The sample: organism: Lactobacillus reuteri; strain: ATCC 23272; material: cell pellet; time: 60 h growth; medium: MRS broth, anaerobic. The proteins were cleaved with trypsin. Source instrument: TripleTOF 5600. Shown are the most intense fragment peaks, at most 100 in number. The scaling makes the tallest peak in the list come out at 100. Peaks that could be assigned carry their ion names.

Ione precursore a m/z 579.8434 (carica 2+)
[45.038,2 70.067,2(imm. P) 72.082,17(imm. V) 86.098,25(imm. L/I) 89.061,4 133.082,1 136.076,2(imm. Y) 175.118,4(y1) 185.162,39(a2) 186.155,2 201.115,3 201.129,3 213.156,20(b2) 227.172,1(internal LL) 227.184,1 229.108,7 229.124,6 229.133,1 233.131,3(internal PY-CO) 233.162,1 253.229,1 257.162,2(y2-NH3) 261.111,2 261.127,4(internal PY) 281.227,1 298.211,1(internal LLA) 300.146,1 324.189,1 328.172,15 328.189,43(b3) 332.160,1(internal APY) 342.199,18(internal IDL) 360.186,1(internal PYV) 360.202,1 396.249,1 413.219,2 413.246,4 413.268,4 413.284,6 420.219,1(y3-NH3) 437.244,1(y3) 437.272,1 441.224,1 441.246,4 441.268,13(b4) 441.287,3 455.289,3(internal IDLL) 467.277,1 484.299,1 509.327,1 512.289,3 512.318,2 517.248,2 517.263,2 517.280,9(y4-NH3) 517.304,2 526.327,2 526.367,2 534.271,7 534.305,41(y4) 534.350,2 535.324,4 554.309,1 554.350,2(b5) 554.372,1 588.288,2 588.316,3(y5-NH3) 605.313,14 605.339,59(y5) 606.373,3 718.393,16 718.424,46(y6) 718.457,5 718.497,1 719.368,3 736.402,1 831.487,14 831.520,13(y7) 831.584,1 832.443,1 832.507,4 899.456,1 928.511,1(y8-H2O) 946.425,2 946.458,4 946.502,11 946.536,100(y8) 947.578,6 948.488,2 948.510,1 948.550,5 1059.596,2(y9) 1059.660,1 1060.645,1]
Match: VIDLLAPYVR
P(correct): 99%
Next best: none
Chemical formula: C55H91N13O14 | Precursor mass error: -7.4 ppm | Intensity explained: 69% | Bond coverage: 8 of 9 | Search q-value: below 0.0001 | Protein: ATP synthase subunit beta (atpD, A5VIR1) | Organism: Limosilactobacillus reuteri | Observed mass: 1157.672 Da